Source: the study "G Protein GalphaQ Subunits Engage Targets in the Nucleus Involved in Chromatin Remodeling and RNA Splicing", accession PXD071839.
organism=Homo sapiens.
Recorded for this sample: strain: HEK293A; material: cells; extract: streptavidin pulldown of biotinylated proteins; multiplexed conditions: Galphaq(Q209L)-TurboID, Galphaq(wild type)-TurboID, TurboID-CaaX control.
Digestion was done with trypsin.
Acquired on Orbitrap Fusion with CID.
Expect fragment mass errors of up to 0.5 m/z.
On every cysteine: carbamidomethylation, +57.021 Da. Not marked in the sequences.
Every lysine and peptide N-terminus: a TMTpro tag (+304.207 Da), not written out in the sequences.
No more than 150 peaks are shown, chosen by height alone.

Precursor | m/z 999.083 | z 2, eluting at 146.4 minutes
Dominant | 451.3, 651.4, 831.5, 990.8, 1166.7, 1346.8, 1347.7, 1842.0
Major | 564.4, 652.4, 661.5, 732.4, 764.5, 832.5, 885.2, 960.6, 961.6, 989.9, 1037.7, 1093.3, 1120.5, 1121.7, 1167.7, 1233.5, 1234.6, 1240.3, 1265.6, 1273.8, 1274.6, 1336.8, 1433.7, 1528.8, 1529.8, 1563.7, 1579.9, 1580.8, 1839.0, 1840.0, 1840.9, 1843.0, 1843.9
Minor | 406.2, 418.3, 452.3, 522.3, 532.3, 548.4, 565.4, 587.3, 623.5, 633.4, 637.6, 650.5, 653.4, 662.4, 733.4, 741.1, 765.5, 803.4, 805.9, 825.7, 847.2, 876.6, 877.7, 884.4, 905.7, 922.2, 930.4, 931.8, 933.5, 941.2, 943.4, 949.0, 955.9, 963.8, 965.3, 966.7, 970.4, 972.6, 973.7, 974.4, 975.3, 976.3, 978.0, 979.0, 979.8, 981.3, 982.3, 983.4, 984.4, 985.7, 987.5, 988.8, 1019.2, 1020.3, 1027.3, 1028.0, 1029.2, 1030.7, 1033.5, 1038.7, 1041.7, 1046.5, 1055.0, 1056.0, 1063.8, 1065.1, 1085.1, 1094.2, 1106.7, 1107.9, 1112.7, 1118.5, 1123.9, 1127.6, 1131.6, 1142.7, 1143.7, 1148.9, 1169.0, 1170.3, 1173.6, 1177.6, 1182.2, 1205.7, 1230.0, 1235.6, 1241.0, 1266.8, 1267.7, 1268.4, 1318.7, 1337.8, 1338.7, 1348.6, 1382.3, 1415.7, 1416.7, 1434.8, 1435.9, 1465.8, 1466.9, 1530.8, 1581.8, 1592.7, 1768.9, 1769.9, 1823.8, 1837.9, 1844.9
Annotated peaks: 418.3 is b1, 451.3 is y1, 452.3 is y1 iso1, 532.3 is b2, 564.4 is y2, 565.4 is y2 iso1, 633.4 is a3 or y3-H2O, 651.4 is y3, 652.4 is y3 iso1, 661.5 is b3, 662.4 is b3 iso1, 732.4 is b4, 733.4 is b4 iso1, 764.5 is y4, 765.5 is y4 iso1, 803.4 is a5, 831.5 is b5, 832.5 is b5 iso1, 877.7 is y5, 943.4 is b6-NH3, 960.6 is b6, 961.6 is b6 iso1, 989.9 is precursor-H2O²⁺, 1037.7 is y6, 1038.7 is y6 iso1, 1120.5 is b7, 1166.7 is y7, 1167.7 is y7 iso1, 1233.5 is b8, 1234.6 is b8 iso1, 1265.6 is y8, 1266.8 is y8 iso1, 1336.8 is y9, 1337.8 is y9 iso1, 1346.8 is b9, 1347.7 is b9 iso1, 1415.7 is b10-H2O, 1416.7 is b10-NH3, 1433.7 is b10, 1434.8 is b10 iso1, 1465.8 is y10, 1528.8 is b11-H2O, 1529.8 is b11-NH3, 1530.8 is b11-NH3 iso1, 1579.9 is y11, 1580.8 is y11 iso1
Best candidate: INEAVECLLSLK
Confidence: 99%
Molecular formula: C76[13C]14H155N17[15N]4O26S; Matched intensity: 48%; Bond coverage: 11 of 11; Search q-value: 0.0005; Measured neutral mass: 1996.151 Da